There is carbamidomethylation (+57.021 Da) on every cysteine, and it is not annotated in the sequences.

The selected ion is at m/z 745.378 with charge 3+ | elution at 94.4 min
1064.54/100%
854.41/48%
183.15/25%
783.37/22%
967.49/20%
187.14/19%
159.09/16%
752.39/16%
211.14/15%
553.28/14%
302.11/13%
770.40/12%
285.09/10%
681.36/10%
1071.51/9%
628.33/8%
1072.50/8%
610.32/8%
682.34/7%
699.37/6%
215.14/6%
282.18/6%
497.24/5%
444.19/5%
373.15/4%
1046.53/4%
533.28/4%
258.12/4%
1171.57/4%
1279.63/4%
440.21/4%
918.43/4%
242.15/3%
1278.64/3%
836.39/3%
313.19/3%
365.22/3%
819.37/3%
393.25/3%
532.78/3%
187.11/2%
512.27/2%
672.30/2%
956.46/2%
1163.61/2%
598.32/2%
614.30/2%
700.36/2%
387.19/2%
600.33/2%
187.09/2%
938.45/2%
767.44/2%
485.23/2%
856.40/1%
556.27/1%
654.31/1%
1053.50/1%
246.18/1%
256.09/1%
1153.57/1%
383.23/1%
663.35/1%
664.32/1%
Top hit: TLGDAGLAAWDVPLATECFVK (confident)
PTMs: only the fixed ones | Molecular formula: C101H156N24O31S | Theoretical neutral mass: 2233.1089 Da | Matched intensity: 83% | Backbone bonds with an ion: 14 of 20 | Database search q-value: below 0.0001 | Taxon: Sordaria macrospora
Peak labels: 183.15 = internal PL-CO; 187.14 = a2; 211.14 = internal PL; 215.14 = b2; 242.15 = internal AGL; 246.18 = y2; 258.12 = internal AW; 282.18 = internal PLA; 302.11 = internal WD; 313.19 = internal AGLA; 373.15 = internal AWD; 383.23 = internal PLAT; 387.19 = b4; 393.25 = y3; 440.21 = b5-H2O; 444.19 = internal AAWD; 497.24 = b6-H2O; 532.78 = y9++; 553.28 = y4; 610.32 = b7-H2O; 628.33 = b7; 664.32 = y5-H2O; 672.30 = internal PLATEC; 681.36 = b8-H2O; 699.37 = b8; 752.39 = b9-H2O; 770.40 = b9; 783.37 = y6; 836.39 = y7-H2O; 854.41 = y7; 967.49 = y8; 1046.53 = y9-H2O; 1053.50 = b11-H2O; 1064.54 = y9; 1071.51 = b11; 1163.61 = y10; 1278.64 = y11; 1279.63 = y11 13C

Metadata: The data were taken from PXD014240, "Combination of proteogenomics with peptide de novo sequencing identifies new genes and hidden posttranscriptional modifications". The biological source of the sample is Sordaria macrospora. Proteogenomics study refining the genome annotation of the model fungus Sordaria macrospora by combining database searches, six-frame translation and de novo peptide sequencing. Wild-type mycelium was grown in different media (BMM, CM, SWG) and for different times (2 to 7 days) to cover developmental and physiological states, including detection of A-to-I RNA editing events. Digestion protease: trypsin.